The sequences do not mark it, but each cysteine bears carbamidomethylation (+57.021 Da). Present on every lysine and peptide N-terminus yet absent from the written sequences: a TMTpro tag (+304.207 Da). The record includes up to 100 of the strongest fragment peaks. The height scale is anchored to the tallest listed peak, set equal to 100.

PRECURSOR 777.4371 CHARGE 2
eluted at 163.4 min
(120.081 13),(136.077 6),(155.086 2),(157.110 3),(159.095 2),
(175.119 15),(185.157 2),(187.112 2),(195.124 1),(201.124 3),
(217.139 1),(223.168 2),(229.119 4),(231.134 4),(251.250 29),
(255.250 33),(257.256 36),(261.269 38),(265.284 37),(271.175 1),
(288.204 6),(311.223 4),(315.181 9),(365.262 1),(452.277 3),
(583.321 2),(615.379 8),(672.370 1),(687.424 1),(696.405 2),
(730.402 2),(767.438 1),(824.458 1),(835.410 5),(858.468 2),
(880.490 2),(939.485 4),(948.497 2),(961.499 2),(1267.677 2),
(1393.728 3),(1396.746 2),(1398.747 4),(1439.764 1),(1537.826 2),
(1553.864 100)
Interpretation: FMLQDVLDLR, fair; alternatively FMLQDVIDLR, speculative
I/L variants: identical fragment masses.
Measured neutral mass: 1552.860 Da
Explained peaks (best match): 120.081 Imm-F; 175.119 y1+; 271.175 y2-NH3+; 288.204 y2+; 452.277 b1+; 583.321 b2+; 615.379 y5+; 696.405 b3+; 730.402 y6+; 824.458 b4+; 858.468 y7+; 939.485 b5+; 1553.864 prec+

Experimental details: Biological source: Cricetulus griseus. The sample: run type: fraction series; strain: CHO-K1 GS; material: cells; extract: tryptic peptides, high pH reversed-phase fraction; fraction: fraction 4. Proteins were cut into peptides with trypsin. Run on timsTOF Pro.